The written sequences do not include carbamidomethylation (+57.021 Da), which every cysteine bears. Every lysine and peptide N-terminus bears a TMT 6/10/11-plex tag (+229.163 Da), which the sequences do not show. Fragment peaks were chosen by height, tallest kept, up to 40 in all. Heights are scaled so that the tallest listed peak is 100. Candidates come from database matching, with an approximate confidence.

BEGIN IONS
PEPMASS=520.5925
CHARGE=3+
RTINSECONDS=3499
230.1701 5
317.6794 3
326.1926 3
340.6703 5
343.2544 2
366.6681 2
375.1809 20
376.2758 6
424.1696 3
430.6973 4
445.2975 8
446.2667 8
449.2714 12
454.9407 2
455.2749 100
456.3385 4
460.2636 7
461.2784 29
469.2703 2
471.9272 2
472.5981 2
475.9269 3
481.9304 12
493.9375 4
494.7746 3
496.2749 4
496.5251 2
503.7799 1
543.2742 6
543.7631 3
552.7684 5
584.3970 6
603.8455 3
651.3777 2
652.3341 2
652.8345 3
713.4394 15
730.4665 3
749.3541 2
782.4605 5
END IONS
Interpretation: ILQES[Phospho]HS[Phospho]K (99%)
PTMs: phosphorylation on S5 and phosphorylation on S7; Chemical formula: C56[13C]8H110N14[15N]2O24P2; Precursor error: -0.4 ppm; Share of listed intensity explained: 31%; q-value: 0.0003; Protein match: Nucleoside transporter 2 (PF3D7_0824400, Q8IB78); Residues: 349-356; Organism: Plasmodium falciparum; Measured neutral mass: 1558.756 Da; Stretches of unproven order: none
Marked peaks: 230.1701 = whole tag; 340.6703 = y3^2; 343.2544 = b1; 375.1809 = y4-H3PO4^2; 376.2758 = y1; 424.1696 = y4^2; 445.2975 = y2-H3PO4; 456.3385 = b2; 460.2636 = b6-H3PO4^2; 543.2742 = y2; 543.7631 = b7-H3PO4^2; 584.3970 = b3; 713.4394 = b4; 749.3541 = y4-H3PO4; 782.4605 = b5-H3PO4

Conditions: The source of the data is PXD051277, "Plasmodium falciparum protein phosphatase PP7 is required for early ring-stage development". Sample species: Plasmodium falciparum 3D7. The sample: strain: 3D7 DiCre PP7-HA:loxP; material: schizonts (saponin-lysed parasite pellet); medium: RPMI 1640 with Albumax II in human erythrocytes; extract: SMOAC phosphopeptide enrichment, basic reversed-phase fractionation; tmt channels: vehicle (DMSO) vs rapamycin-induced PP7 disruption, 5 each; fraction: fraction 4. Proteolytic enzyme: trypsin. Precursors were fragmented using CID; instrument: Orbitrap Eclipse.